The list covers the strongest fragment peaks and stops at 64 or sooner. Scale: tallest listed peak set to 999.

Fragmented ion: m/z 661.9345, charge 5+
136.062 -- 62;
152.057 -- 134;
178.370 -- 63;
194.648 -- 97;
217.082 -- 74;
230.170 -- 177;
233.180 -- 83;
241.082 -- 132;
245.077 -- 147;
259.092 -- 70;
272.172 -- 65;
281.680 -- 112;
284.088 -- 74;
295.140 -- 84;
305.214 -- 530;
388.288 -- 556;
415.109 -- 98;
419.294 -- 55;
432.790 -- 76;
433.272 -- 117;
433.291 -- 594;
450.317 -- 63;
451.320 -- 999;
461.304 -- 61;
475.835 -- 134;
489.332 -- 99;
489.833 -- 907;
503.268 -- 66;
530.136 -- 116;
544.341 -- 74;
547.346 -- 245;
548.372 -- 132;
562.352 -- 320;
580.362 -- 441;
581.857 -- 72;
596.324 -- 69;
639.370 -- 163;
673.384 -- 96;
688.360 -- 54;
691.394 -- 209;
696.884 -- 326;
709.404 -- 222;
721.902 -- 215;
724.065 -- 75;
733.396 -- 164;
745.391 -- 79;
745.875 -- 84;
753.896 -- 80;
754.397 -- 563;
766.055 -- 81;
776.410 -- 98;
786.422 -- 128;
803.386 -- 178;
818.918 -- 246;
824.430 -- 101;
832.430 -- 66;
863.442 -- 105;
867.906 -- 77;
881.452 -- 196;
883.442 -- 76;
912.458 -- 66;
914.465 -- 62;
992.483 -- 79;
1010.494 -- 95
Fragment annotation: 451.320 y1 +K[TMTpro]; 580.362 y2 +E; 709.404 y3 +E; 824.430 y4 +D; 881.452 y5 +G; 1010.494 y6 +E; 721.902 y7²⁺ +K[TMTpro]; 786.422 y8²⁺ +E; 433.272 b1 +[TMTpro]-Q; 433.291 b2²⁺ +K[TMTpro]; 489.833 b3²⁺ +I; 547.346 b4²⁺ +D; 688.360 b6²⁺ +S[Phospho]D; 745.875 b7²⁺ +D; 803.386 b8²⁺ +D; 867.906 b9²⁺ +E; 766.055 b11³⁺ +EK[TMTpro]; 562.352 y2-H2O; 281.680 y2-H2O²⁺; 691.394 y3-H2O; 863.442 y5-H2O; 992.483 y6-H2O; 581.857 b5-H3PO4²⁺; 639.370 b6-H3PO4²⁺; 696.884 b7-H3PO4²⁺; 754.397 b8-H3PO4²⁺; 818.918 b9-H3PO4²⁺; 883.442 b10-H3PO4²⁺; 217.082 int. DE-CO; 241.082 int. EE-H2O; 245.077 int. DE; 259.092 int. EE; 305.214 whole tag
Possible identities:
  [TMTpro]-QK[TMTpro]IDS[Phospho]DDDEEK[TMTpro]EGDEEK[TMTpro] - 99%
Molecular formula: C111[13C]28H226N25[15N]8O55P
Matched intensity: 71%
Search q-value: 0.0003
Protein: Protein IWS1 homolog (Iws1, Q8C1D8)
Protein positions: 317-333
Observed mass: 3304.636 Da

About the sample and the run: The origin of the sample is Mus musculus. The sample: material: pancreas tissue; extract: phosphopeptide enrichment (Fe-NTA). Protein digestion was performed with trypsin. Data were collected with HCD fragmentation on Orbitrap Fusion Lumos.